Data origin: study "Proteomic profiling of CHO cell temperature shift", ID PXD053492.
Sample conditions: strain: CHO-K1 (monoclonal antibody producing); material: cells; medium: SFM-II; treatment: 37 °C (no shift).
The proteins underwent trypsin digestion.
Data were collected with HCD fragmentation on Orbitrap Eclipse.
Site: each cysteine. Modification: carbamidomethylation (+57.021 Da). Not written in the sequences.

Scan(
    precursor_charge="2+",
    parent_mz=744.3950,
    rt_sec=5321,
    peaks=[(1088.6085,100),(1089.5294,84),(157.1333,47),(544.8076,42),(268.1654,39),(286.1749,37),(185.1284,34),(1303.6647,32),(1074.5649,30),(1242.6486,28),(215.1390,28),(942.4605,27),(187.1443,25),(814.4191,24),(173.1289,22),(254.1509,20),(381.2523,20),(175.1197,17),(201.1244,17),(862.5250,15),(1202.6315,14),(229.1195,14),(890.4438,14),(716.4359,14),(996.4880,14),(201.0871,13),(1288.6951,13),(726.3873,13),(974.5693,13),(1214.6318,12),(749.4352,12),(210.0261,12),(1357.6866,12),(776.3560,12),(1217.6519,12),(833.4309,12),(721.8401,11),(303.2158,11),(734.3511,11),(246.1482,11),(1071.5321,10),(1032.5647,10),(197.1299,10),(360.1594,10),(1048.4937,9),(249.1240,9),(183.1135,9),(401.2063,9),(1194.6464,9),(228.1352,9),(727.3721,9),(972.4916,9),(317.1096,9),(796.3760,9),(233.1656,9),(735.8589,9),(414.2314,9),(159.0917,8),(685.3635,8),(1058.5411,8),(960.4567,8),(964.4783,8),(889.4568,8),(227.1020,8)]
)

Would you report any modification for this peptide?
No, none to report.

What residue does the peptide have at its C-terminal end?
Leucine or isoleucine (L/I).

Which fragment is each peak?
246.15,y2
414.23,y4
685.36,y6
814.42,y7
942.46,y8
1089.53,y9
1202.63,y10
1303.66,y11
185.13,b2
286.17,b3
1074.56,b9
1242.65,b11
228.14,y2-H2O
229.12,y2-NH3
1071.53,y9-H2O
268.17,b3-H2O
381.25,b4-H2O
157.13,a2
187.14,internal-IT-CO
197.13,internal-IT-H2O
215.14,internal-IT

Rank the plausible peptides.
AITIFQERDPANI
Reliability: 99%

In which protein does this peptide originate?
Glyceraldehyde-3-phosphate dehydrogenase (GAPDH, P17244), residues 71 to 83 (shared; other genes: 13).

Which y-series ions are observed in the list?
y2, y4, y6, y7, y8, y9, y10 and y11.

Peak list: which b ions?
b2, b3, b9 and b11.